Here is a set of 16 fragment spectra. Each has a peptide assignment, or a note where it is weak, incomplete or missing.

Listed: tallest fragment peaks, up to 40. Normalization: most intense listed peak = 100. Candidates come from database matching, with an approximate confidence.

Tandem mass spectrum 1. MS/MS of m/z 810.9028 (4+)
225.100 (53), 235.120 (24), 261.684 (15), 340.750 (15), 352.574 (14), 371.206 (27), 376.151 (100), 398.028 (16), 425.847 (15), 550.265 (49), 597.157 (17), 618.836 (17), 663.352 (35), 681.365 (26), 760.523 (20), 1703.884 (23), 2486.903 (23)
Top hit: HSLPDLPYDYGALEPHINAQIM(ox)QLHHSK (60%); or something else (40%)
Neutral mass: 3239.582 Da
Peak annotations: 225.100 = b2, 371.206 = y3, 376.151 = PYD internal, 550.265 = b5, 663.352 = b6

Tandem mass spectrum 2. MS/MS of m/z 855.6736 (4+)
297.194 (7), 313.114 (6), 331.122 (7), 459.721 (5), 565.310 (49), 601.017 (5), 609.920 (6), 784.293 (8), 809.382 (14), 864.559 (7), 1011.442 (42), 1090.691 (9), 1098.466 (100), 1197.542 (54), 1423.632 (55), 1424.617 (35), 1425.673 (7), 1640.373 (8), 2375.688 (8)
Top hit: SLNSEM(ox)DNILANLRLPAKPEVSSDEDVQYR (60%); or something else (40%)
Neutral mass: 3418.665 Da
Peak annotations: 297.194 = PAK internal, 565.310 = y4, 809.382 = y6, 1011.442 = y8, 1098.466 = y9, 1197.542 = y10, 1423.632 = y12

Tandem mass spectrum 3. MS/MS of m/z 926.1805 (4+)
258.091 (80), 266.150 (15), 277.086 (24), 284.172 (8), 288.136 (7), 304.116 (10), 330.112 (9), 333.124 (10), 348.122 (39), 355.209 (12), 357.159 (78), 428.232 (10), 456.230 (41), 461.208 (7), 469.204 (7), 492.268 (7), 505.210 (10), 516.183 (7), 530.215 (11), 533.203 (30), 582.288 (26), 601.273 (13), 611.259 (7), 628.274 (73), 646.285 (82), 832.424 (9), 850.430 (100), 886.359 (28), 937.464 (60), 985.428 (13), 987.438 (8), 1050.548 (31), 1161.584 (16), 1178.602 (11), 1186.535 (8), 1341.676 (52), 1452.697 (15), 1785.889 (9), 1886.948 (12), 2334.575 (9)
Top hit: GQM(ox)EAIPC(cam)VVGDEEVWTSDIQYQLSPFNHAHK (90%)
Modifications: oxidation on M3 and carbamidomethylation on C8; Elemental formula: C162H241N43O53S2; Neutral mass: 3700.693 Da
Peak annotations: 258.091 = PC(cam) internal, 277.086 = M(ox)E internal, 284.172 = y2, 288.136 = WT internal, 304.116 = TSD internal, 330.112 = M(ox)EA-H2O internal, 333.124 = b3, 348.122 = M(ox)EA internal, 355.209 = y3, 357.159 = PC(cam)V internal, 456.230 = PC(cam)VV internal, 461.208 = M(ox)EAI internal, 469.204 = b5-CH4SO, 492.268 = y4, 505.210 = a5, 533.203 = b5, 582.288 = b6-CH4SO, 628.274 = b6-H2O, 646.285 = b6, 850.430 = y7, 937.464 = y8, 1050.548 = y9, 1161.584 = y10-NH3, 1178.602 = y10, 1341.676 = y11, 1452.697 = y12-NH3

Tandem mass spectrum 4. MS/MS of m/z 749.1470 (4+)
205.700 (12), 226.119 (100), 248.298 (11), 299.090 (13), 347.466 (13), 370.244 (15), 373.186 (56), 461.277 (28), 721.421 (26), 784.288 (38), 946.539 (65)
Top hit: KAGLSLKDM(ox)DLIDVNEAFAPQFLSVQK (60%); or something else (40%)
Neutral mass: 2992.559 Da
Peak annotations: 370.244 = b4, 373.186 = PQF internal, 461.277 = y4, 721.421 = y6, 946.539 = y8

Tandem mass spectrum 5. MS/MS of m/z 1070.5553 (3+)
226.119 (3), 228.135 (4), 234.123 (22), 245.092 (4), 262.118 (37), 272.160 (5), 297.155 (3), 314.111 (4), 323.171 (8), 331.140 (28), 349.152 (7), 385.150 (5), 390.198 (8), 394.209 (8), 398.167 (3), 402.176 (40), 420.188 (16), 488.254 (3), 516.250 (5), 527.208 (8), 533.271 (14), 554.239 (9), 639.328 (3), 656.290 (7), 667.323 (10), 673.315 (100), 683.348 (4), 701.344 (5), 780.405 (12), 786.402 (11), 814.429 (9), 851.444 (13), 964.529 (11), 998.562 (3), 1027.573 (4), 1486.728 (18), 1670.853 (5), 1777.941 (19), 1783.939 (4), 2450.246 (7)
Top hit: NFSAIINPPQAC(cam)ILAIGASEDKLIPADNEK (90%)
Modifications: carbamidomethylation on C12; Elemental formula: C141H229N37O46S; Neutral mass: 3208.644 Da
Peak annotations: 226.119 = PQ internal, 228.135 = IN internal, 234.123 = a2, 245.092 = b2-NH3, 262.118 = b2, 272.160 = SAI internal, 297.155 = PQA internal, 323.171 = PPQ internal, 331.140 = b3-H2O, 349.152 = b3, 390.198 = y3, 394.209 = PPQA internal, 398.167 = PADN internal, 402.176 = b4-H2O, 420.188 = b4, 516.250 = b5-NH3, 527.208 = PADNE internal, 533.271 = b5, 554.239 = PPQAC(cam) internal, 656.290 = y6-NH3, 667.323 = PPQAC(cam)I internal, 673.315 = y6, 683.348 = PQAC(cam)IL internal, 786.402 = y7, 1027.573 = y9, 1486.728 = y14, 1670.853 = y16, 1783.939 = y17, 2450.246 = y23

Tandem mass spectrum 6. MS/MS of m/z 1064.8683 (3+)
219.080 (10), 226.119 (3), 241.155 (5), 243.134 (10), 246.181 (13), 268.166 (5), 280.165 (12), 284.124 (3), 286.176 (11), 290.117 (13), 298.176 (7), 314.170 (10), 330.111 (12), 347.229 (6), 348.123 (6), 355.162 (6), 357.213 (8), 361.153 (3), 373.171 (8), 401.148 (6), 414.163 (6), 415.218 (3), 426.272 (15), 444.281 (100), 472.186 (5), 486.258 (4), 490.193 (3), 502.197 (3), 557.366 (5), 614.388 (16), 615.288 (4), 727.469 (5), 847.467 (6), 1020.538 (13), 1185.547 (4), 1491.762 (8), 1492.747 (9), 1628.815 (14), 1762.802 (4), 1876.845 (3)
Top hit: TAIEAM(ox)AAVFGGTQSLHTNSFDEALGLPTVK (90%)
Modifications: oxidation on M6; Elemental formula: C140H222N36O47S; Neutral mass: 3191.583 Da
Peak annotations: 219.080 = AM(ox) internal, 243.134 = IE internal, 246.181 = y2, 268.166 = b3-H2O, 280.165 = PTV-H2O internal, 286.176 = b3, 290.117 = AM(ox)A internal, 298.176 = PTV internal, 314.170 = AIE internal, 330.111 = EAM(ox)-H2O internal, 347.229 = y3, 348.123 = EAM(ox) internal, 361.153 = AM(ox)AA internal, 415.218 = b4, 426.272 = y4-H2O, 444.281 = y4, 486.258 = b5, 557.366 = y5, 614.388 = y6, 727.469 = y7, 1491.762 = y14, 1628.815 = y15

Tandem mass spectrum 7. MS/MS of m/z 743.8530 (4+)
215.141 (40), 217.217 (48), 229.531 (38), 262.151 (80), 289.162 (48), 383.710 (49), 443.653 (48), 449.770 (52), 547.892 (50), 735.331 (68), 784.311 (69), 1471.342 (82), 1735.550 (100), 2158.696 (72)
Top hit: LTEDEEGNPQLQQHQLITVTM(ox)SSDSR (60%); or something else (40%)
Neutral mass: 2971.383 Da
Peak annotations: 215.141 = b2, 262.151 = y2, 735.331 = y7-CH4SO

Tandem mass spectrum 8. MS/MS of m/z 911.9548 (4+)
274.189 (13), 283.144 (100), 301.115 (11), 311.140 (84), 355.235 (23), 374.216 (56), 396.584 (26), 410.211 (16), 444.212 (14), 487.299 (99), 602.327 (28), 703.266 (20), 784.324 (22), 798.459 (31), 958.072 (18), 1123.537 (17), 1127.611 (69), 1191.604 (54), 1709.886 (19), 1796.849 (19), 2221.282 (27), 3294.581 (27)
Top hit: YFVSSGSVTVNADSSVQLLAEEAVTLDM(ox)LDLGAAR (60%); or something else (40%)
Neutral mass: 3643.790 Da
Peak annotations: 283.144 = a2, 301.115 = NAD internal, 311.140 = b2, 355.235 = QLL internal, 374.216 = y4, 410.211 = b3, 487.299 = y5, 602.327 = y6, 1123.537 = b11-H2O, 1127.611 = y11-CH4SO, 1191.604 = y11

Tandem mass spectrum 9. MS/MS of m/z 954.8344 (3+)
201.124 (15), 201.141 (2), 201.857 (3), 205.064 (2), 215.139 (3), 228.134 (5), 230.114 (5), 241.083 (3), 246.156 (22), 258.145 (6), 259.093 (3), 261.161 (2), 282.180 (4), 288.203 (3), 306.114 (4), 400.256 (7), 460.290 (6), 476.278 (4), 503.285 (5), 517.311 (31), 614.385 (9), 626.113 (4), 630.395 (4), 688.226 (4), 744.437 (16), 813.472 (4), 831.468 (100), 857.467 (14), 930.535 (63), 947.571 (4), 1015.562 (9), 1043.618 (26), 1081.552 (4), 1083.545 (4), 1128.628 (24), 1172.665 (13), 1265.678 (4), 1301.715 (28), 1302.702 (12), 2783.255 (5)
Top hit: KGTITIQDTGIGM(ox)TQEELVSNLGTIAR (99%)
Modifications: oxidation on M13; Elemental formula: C120H208N34O44S; Neutral mass: 2861.481 Da
Peak annotations: 205.064 = GM(ox) internal, 215.139 = TI internal, 228.134 = NL internal, 230.114 = TQ internal, 241.083 = EE-H2O internal, 246.156 = y2, 259.093 = EE internal, 306.114 = GM(ox)T internal, 400.256 = b4, 460.290 = y4, 517.311 = y5, 614.385 = b6, 630.395 = y6, 744.437 = y7, 831.468 = y8, 857.467 = b8, 930.535 = y9, 1043.618 = y10, 1128.628 = b11, 1172.665 = y11, 1301.715 = y12

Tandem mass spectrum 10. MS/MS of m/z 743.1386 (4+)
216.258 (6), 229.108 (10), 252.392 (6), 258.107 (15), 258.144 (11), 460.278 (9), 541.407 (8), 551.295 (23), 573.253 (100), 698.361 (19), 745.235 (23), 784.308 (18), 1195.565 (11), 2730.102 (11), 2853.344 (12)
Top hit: LSNHVFVFQGAGEAAM(ox)GIAHLLVMALEK (30%); or LSNHVFVFQGAGEAAMGIAHLLVM(ox)ALEK (30%); or something else (40%)
Same sequence; the site is what is uncertain.
Neutral mass: 2968.525 Da
Peak annotations, assuming the first: 258.107 = AGE internal, 258.144 = y2-H2O, 460.278 = y4, 551.295 = b5, 698.361 = b6

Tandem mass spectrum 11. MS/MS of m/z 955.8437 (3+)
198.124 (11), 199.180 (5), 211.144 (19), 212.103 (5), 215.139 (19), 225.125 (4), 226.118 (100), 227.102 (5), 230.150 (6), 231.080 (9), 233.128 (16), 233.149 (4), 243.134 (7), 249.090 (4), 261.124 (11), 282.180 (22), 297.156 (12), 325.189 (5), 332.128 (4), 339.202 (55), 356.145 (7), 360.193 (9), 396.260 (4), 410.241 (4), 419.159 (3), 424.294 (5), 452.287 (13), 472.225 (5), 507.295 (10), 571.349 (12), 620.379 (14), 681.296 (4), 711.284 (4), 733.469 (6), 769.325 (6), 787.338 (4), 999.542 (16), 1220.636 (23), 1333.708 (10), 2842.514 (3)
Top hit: TKPNLM(ox)FSTLAIMSTM(ox)TLPLAPQLIT (30%); or TKPNLM(ox)FSTLAIM(ox)STMTLPLAPQLIT (30%); or something else (40%)
Same sequence; the site is what is uncertain.
Neutral mass: 2864.509 Da
Peak annotations, assuming the first: 215.139 = y2-H2O, 230.150 = b2, 233.149 = y2, 571.349 = y5, 1220.636 = b11, 1333.708 = b12

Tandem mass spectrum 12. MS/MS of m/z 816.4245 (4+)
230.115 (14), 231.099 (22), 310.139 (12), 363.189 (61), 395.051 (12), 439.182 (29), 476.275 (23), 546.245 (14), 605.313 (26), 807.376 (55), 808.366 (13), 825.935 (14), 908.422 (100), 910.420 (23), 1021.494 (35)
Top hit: QPTELDALVFGHLYTILTTQLTSDELSEK (60%); or something else (40%)
Neutral mass: 3261.669 Da
Peak annotations: 230.115 = TQ internal, 231.099 = TE internal, 310.139 = b3-NH3, 363.189 = y3, 439.182 = b4-NH3, 476.275 = y4, 605.313 = y5, 807.376 = y7, 908.422 = y8, 1021.494 = y9

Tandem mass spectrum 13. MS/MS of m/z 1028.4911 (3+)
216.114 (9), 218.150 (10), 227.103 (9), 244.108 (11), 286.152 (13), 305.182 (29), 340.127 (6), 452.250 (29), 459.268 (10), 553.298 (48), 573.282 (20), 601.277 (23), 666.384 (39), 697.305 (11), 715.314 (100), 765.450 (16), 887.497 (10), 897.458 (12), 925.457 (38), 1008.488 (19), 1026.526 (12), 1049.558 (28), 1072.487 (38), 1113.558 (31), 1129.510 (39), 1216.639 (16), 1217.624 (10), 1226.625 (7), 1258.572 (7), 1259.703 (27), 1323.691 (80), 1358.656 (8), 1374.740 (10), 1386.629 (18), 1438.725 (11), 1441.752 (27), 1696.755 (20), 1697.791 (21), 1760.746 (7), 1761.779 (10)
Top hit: ERWENPLM(ox)GWASTADPLSNM(ox)VLTFSAK (99%)
Modifications: oxidation on M8 and oxidation on M20; Elemental formula: C136H207N35O43S2; Neutral mass: 3082.451 Da
Peak annotations: 216.114 = GW-CO internal, 218.150 = y2, 244.108 = GW internal, 286.152 = b2, 305.182 = y3, 452.250 = y4, 553.298 = y5, 573.282 = a4, 601.277 = b4, 666.384 = y6, 697.305 = b5-H2O, 715.314 = b5, 765.450 = y7, 897.458 = a7, 925.457 = b7, 1008.488 = b8-CH4SO, 1026.526 = y9, 1049.558 = y10-CH4SO, 1072.487 = b8, 1113.558 = y10, 1129.510 = b9, 1259.703 = y12-CH4SO, 1323.691 = y12, 1386.629 = b11, 1438.725 = y13, 1760.746 = b15

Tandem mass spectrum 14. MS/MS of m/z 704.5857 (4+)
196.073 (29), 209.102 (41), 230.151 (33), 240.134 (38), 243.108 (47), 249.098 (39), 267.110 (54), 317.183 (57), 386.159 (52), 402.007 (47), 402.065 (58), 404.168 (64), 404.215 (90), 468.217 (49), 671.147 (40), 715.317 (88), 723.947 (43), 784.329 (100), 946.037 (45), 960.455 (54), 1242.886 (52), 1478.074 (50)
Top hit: EHHLSEVQNM(ox)ASEEKLEQVLSSM(ox)K (60%); or something else (40%)
Neutral mass: 2814.314 Da
Peak annotations: 230.151 = y2-CH4SO, 249.098 = b2-H2O, 267.110 = b2, 317.183 = y3-CH4SO, 386.159 = b3-H2O, 404.168 = b3, 404.215 = y4-CH4SO, 468.217 = y4, 715.317 = b6-H2O, 960.455 = b8

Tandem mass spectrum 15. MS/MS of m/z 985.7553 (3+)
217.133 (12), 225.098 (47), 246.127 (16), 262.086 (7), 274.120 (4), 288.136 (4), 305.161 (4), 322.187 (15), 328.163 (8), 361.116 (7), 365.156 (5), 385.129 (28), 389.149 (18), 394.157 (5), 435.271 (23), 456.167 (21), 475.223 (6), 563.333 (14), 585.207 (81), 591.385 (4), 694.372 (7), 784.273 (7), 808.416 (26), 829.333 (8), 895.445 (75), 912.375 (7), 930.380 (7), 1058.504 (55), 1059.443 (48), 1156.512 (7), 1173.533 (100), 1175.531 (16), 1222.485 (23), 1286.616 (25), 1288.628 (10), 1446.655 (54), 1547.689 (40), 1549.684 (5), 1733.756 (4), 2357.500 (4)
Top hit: SHC(cam)AEPFTEYWTC(cam)LDYSNMQLFR (99%)
Modifications: carbamidomethylation on C3 and carbamidomethylation on C13; Elemental formula: C131H183N33O40S3; Neutral mass: 2954.244 Da
Peak annotations: 225.098 = b2, 246.127 = C(cam)L-CO internal, 262.086 = TC(cam) internal, 274.120 = C(cam)L internal, 288.136 = WT internal, 305.161 = y2-NH3, 322.187 = y2, 361.116 = C(cam)AE internal, 385.129 = b3, 389.149 = C(cam)LD internal, 435.271 = y3, 456.167 = b4, 475.223 = EPFT internal, 563.333 = y4, 585.207 = b5, 694.372 = y5, 808.416 = y6, 829.333 = b7, 895.445 = y7, 912.375 = b8-H2O, 930.380 = b8, 1058.504 = y8, 1156.512 = y9-NH3, 1173.533 = y9, 1222.485 = b10, 1286.616 = y10, 1446.655 = y11, 1547.689 = y12, 1733.756 = y13

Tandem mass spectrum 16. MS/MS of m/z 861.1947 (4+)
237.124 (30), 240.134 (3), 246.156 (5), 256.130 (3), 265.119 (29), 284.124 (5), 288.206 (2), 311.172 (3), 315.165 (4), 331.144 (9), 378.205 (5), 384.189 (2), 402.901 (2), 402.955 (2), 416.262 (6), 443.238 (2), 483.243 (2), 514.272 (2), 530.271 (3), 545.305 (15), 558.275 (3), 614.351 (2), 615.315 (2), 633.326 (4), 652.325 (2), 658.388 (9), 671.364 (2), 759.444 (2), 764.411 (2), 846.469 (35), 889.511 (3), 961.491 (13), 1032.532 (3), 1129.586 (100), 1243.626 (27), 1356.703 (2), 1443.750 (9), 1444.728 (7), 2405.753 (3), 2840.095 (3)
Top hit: TYITTALGGIC(cam)GIIGSAYSVSLNPADSTLEAVAR (90%)
Modifications: carbamidomethylation on C11; Elemental formula: C150H245N39O51S; Neutral mass: 3440.750 Da
Peak annotations: 237.124 = a2, 246.156 = y2, 265.119 = b2, 284.124 = PAD internal, 315.165 = SLN internal, 331.144 = GIC(cam) internal, 378.205 = b3, 416.262 = y4, 545.305 = y5, 633.326 = b6-H2O, 658.388 = y6, 759.444 = y7, 764.411 = b7, 846.469 = y8, 961.491 = y9, 1032.532 = y10, 1129.586 = y11, 1243.626 = y12, 1356.703 = y13, 1443.750 = y14

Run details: Origin (species): Mus musculus. Protein digestion was performed with trypsin. MS used: Q Exactive. Fragment peaks have been charge-reduced to 1+ wherever their charge could be determined.